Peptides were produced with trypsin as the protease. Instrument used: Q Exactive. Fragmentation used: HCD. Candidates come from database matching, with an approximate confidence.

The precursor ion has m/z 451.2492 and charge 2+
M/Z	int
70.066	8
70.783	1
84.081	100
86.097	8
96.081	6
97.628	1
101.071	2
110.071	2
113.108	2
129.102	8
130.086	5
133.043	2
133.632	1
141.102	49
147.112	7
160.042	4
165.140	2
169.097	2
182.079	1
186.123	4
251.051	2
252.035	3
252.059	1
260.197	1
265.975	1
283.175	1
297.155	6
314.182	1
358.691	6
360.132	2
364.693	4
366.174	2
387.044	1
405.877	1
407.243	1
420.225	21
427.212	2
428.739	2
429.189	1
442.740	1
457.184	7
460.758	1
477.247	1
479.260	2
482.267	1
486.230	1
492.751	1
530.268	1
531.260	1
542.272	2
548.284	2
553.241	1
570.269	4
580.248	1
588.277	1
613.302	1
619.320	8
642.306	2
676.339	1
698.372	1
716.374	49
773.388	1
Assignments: y1 +K = 147.112, y2 +L = 260.197, y3 +C[Carbamidomethyl] = 420.225, y4 +Q = 548.284, y5 +A = 619.320, y6 +P = 716.374, y6^2 = 358.691, b1 +[Carbamidomethyl]-K = 186.123, b2 +P = 283.175, b4 +AQ = 482.267, b5 +C[Carbamidomethyl] = 642.306, y1-H2O = 129.102, y1-NH3 = 130.086, y4-NH3 = 531.260, precursor-NH3^2 = 442.740, internal PAQ = 297.155, internal AQC[Carbamidomethyl] = 360.132, internal PAQC[Carbamidomethyl] = 457.184, internal PAQC[Carbamidomethyl]L = 570.269, immonium P = 70.066, immonium K-NH3 = 84.081, immonium L/I = 86.097, immonium Q = 101.071, immonium C(cam) = 133.043
Peptide call: [Carbamidomethyl]-KPAQC[Carbamidomethyl]LK (prob. 70%); or K[Carbamidomethyl]PAQC[Carbamidomethyl]LK (prob. 20%)
The site of the modification is ambiguous.
Neutral mass: 900.484 Da